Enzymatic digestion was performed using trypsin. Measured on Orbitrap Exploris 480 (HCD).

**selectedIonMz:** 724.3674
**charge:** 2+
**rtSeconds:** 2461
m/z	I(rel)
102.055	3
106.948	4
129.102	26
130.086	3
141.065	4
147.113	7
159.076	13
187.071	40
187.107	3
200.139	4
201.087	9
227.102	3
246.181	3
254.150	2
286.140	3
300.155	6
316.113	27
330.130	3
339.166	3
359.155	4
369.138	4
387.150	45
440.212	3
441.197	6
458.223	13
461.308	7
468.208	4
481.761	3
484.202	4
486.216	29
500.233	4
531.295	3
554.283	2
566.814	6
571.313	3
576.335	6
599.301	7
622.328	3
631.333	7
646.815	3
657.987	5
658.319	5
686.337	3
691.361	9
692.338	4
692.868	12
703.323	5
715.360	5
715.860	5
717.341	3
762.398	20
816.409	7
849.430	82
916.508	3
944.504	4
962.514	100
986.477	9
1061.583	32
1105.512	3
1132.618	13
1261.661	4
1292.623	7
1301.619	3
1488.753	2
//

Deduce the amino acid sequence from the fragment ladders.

The precursor, m/z 724.3674 with charge state 2+, has neutral mass 1446.720 Da.

The y ions, taken from the C-terminus, build up from water plus a proton (19.018):
y1 147.113: +128.095 = K
y2 246.181: +99.068 = V
y4 461.308: +215.127 = a gap consistent with K + S
y5 576.335: +115.027 = D
y6 691.361: +115.026 = D
y7 762.398: +71.037 = A
y8 849.430: +87.032 = S
y9 962.514: +113.084 = L/I
y10 1061.583: +99.069 = V
y11 1132.618: +71.035 = A
y12 1261.661: +129.043 = E
Going from the last y ion to the whole peptide (MH+): 186.07 = a gap consistent with W, or A + D, or E + G

b series, read from the N-terminus, beginning at a proton (1.007):
b ion 187.071: +186.064 = a gap consistent with W, or A + D, or E + G
b ion 316.113: +129.042 = E
b ion 387.150: +71.037 = A
b ion 486.216: +99.066 = V
b ion 599.301: +113.085 = L/I
b ion 686.337: +87.036 = S
b ion 1301.619: +615.282 = a stretch that the mass alone does not identify
(MH+ - H2O) less the final b ion: 128.10 = K

Partial sequence: {186.064}EAVLSADD{215.127}VK. L stands for leucine or isoleucine, which have the same mass.

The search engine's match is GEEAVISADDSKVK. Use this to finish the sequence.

186.064 = GE (calculated 186.064)
215.127 = SK (calculated 215.127)
The peptide's calculated mass is 1446.720 Da.

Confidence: 99%
Labelled peaks:
m/z 147.113: y1
m/z 246.181: y2
m/z 461.308: y4
m/z 576.335: y5
m/z 691.361: y6
m/z 762.398: y7
m/z 849.430: y8
m/z 962.514: y9
m/z 481.761: y9 2+
m/z 1061.583: y10
m/z 531.295: y10 2+
m/z 1132.618: y11
m/z 566.814: y11 2+
m/z 1261.661: y12
m/z 631.333: y12 2+
m/z 187.071: b2
m/z 316.113: b3
m/z 387.150: b4
m/z 486.216: b5
m/z 599.301: b6
m/z 686.337: b7
m/z 1301.619: b13
m/z 129.102: y1-H2O
m/z 130.086: y1-NH3
m/z 944.504: y9-H2O
m/z 622.328: y12-H2O 2+
m/z 369.138: b4-H2O
m/z 468.208: b5-H2O
m/z 159.076: a2
m/z 359.155: a4
m/z 458.223: a5
m/z 715.360: precursor-H2O 2+
m/z 715.860: precursor-NH3 2+
m/z 201.087: int. EA
m/z 300.155: int. EAV
m/z 330.130: int. EEA
m/z 102.055: E immonium